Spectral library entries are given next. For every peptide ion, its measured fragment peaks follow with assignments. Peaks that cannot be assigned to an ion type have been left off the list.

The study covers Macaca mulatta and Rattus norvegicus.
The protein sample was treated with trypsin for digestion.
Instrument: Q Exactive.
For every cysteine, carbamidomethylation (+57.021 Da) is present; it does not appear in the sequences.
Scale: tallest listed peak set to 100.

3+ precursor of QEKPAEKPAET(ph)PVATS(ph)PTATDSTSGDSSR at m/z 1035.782
240.097 17 b2-H2O
258.108 15 b2
298.140 15 PAE internal
349.183 40 y3
368.192 22 b3-H2O
369.179 12 b3-NH3
426.233 14 EKPA internal
608.260 17 y6
641.279 18 y13(2+)
665.323 13 b6-H2O
666.309 19 b6-NH3
675.790 29 y14-H3PO4(2+)
709.311 17 y7
793.420 19 b7-H2O
794.408 40 b7-NH3
796.337 52 y8
811.426 12 b7
908.880 12 y18(2+)
911.361 26 y9
1012.413 51 y10
1083.451 37 y11
1091.537 14 b10-NH3
1184.493 17 y12
1191.599 12 b11-H3PO4
1263.550 14 y13-H2O
1281.552 100 y13
1350.568 23 y14-H3PO4
1448.554 11 y14
1451.624 24 y15-H3PO4
1468.668 18 b13-NH3
1522.667 17 y16-H3PO4
1539.698 13 b14-NH3
1549.588 12 y15
1620.645 20 y16
1718.789 7 y18-H3PO4
Match probability: 99%

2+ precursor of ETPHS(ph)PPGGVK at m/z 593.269
84.045 3 imm(E-H2O)
84.081 23 imm(K-NH3)
102.055 4 a1
110.071 8 imm(H)
129.102 55 y1-H2O
130.086 20 y1-NH3
147.113 29 y1
203.102 9 a2
207.123 7 PH-CO internal
213.086 11 b2-H2O
231.096 10 b2
235.118 37 PH internal
360.223 3 y4
380.707 9 y8-H3PO4(2+)
402.118 13 PHS(ph) internal
408.225 4 PPGGV internal
429.234 23 y9-H3PO4(2+)
429.692 20 y8(2+)
447.197 8 b4-H2O
457.276 8 y5
478.222 65 y9(2+)
534.229 9 b5-H3PO4
544.280 14 precursor-H3PO4(2+)
554.329 100 y6
623.348 33 y7-H3PO4
721.328 15 y7
760.406 13 y8-H3PO4
857.456 10 y9-H3PO4
858.379 3 y8
955.437 8 y9
Match probability: 99%